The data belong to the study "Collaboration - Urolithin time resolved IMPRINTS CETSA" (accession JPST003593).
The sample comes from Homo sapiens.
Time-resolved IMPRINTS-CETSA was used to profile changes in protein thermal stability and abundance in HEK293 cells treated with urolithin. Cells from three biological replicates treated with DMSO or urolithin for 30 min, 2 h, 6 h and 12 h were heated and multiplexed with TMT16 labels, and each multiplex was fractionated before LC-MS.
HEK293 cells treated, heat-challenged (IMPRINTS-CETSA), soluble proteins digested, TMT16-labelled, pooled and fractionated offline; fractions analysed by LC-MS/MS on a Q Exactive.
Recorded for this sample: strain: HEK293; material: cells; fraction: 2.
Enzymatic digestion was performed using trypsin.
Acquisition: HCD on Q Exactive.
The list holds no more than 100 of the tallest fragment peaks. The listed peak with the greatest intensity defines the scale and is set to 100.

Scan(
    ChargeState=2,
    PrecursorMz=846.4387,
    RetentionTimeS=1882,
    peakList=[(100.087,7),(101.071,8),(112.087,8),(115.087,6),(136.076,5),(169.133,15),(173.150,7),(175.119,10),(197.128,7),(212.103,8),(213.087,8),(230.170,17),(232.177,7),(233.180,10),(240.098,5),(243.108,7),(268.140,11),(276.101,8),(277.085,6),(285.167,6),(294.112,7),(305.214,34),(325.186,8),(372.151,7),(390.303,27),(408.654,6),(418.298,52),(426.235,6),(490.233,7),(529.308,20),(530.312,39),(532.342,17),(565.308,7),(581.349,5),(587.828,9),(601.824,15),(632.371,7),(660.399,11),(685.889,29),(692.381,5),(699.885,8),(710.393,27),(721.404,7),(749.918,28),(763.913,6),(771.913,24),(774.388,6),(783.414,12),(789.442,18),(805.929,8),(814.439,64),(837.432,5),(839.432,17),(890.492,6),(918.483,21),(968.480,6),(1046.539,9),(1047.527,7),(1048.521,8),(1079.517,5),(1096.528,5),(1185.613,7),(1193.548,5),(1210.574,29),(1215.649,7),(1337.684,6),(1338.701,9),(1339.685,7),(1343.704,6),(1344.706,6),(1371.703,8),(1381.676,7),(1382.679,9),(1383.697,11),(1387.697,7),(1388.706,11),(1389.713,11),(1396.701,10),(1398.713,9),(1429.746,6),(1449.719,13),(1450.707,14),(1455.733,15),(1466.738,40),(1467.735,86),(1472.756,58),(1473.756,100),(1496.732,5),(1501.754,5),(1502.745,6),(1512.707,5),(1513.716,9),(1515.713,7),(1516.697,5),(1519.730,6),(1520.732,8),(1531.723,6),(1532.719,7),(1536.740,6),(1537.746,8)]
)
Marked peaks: 101.071 imm Q, 112.087 imm R-NH3, 276.101 y2-H2O+, 277.085 y2-NH3+, 294.112 y2+, 305.214 whole tag, 390.303 a1+, 418.298 b1+, 426.235 y4-CH4SO+, 490.233 y4+, 532.342 b2+, 601.824 b7++, 660.399 b3+, 699.885 b9++, 710.393 y6-CH4SO+, 763.913 b10++, 774.388 y6+, 789.442 b4+, 814.439 precursor-CH4SO++, 837.432 precursor-H2O++, 839.432 y7-CH4SO+, 890.492 a5+, 918.483 b5+, 968.480 y8-CH4SO+, 1046.539 b6+, 1096.528 y9-CH4SO+, 1185.613 b7-NH3+, 1210.574 y10-CH4SO+
Top candidate: (+304.21)-INQEEQRPVQM(+15.99) (confident, 99%)
Monoisotopic mass: 1690.8633 Da
Intensity explained: 32%
Bonds covered: 9 of 10
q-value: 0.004
Protein: Serpin B9 (SERPINB9, P50453)
Location: 187-197
Precursor neutral mass: 1690.863 Da
Specificity: one end was not made by the enzyme
Order not fixed by the main ion series: P8-V9